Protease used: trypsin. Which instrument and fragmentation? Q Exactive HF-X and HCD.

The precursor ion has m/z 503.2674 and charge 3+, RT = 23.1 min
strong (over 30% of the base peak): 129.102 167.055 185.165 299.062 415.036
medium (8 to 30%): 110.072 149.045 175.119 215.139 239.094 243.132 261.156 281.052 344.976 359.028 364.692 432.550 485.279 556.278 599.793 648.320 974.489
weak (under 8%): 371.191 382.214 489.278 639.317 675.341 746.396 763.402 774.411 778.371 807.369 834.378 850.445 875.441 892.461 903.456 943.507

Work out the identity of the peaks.
y1 +R 175.119, y4 +KEG 489.278, y6 +GE 675.341, y7 +V 774.411, y8 +E 903.456, y9 +A 974.489, y10 2+ +H 556.278, y11 2+ +S 599.793, y12 2+ +P 648.320, y12 3+ 432.550, y12-H2O 2+ 639.317, a2 185.165, imm H 110.072

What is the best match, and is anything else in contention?
VLPSHAEVGEKEGR
Confidence: confident
Lower-ranked matches: none close